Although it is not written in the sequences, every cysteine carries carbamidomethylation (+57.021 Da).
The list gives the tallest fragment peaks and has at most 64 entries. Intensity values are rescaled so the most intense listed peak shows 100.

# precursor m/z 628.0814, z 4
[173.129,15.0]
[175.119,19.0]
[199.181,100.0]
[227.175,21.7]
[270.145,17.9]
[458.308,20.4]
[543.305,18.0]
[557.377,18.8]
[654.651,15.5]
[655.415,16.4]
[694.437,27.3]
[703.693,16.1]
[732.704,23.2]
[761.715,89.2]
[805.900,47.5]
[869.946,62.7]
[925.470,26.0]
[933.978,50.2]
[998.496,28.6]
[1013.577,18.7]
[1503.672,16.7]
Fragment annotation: y(1) = 175.12, y(4) = 458.31, y(5) = 557.38, y(6) = 694.44, y(14)++ = 805.90, y(15)++ = 869.95, y(16)++ = 933.98, y(17)++ = 998.50, y(18)+++ = 703.69, y(19)+++ = 732.70, y(20)+++ = 761.72, b(2) = 227.18, y(16)-NH3++ = 925.47, a(2) = 199.18
Interpretation: IISSIEQKEESRGNEDHVAVIR, probability 0.99
Calculated monoisotopic mass: 2508.2932 Da | Matched intensity: 82% | Backbone bonds with an ion: 11 of 21 | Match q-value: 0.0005 | Precursor neutral mass: 2508.296 Da | Order not shown by the fragments: E9-D16, A19-I21

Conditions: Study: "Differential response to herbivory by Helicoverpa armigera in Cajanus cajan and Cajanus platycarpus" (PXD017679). The origin of the sample is Cajanus cajan. Conditions of this sample: material: leaf. Digestion enzyme: trypsin. MS instrument: Q Exactive HF.